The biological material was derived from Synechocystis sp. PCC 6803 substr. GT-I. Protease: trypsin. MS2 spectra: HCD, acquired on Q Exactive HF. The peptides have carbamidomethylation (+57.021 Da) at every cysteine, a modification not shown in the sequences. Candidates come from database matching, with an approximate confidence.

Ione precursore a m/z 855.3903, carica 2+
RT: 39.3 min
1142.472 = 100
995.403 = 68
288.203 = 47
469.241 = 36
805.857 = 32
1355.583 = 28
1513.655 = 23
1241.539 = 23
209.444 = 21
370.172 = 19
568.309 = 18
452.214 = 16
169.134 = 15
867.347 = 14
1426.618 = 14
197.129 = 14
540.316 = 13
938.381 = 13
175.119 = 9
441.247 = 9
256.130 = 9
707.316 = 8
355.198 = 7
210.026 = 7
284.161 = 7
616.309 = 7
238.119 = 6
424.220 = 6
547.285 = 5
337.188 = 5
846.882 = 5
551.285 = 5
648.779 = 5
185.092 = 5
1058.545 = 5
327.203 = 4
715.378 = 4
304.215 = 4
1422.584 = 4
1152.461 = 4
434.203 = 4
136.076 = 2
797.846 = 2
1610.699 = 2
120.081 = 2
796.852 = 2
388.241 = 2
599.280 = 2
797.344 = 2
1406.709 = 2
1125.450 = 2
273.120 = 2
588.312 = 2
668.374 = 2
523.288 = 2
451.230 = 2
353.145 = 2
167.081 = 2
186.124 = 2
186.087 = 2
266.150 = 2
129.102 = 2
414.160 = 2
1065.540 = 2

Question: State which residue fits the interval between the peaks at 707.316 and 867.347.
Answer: Measured gap 160.031 versus residue mass 160.031: a match to cysteine (C) with carbamidomethylation.

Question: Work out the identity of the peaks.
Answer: y10 at 1142.47 | y9 at 995.40 | y2 at 288.20 | b5 at 469.24 | y15++ at 805.86 | y12 at 1355.58 | y14 at 1513.66 | y11 at 1241.54 | internal PSAN at 370.17 | b6 at 568.31 | b5-NH3 at 452.21 | a2 at 169.13 | y7 at 867.35 | y13 at 1426.62 | b2 at 197.13 | a6 at 540.32 | y8 at 938.38 | y1 at 175.12 | a5 at 441.25 | internal PSA at 256.13 | y6 at 707.32 | b4 at 355.20 | b3 at 284.16 | internal PSANVF at 616.31 | internal PSA-H2O at 238.12 | y5 at 547.29 | b4-H2O at 337.19 | precursor-NH3++ at 846.88 | b6-NH3 at 551.29 | internal PS at 185.09 | a4 at 327.20 | b7 at 715.38 | b14 at 1422.58 | y15-NH3++ isotope at 797.85 | y15 at 1610.70 | imm(F) at 120.08 | y15-H2O++ at 796.85 | y15-NH3++ at 797.34 | y10-NH3 at 1125.45 | internal SAN at 273.12 | b5-H2O at 451.23 | internal PS-H2O at 167.08 | internal AN at 186.09 | b3-H2O at 266.15

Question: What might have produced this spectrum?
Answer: VPSANVFGACCGSDLR, probability 0.99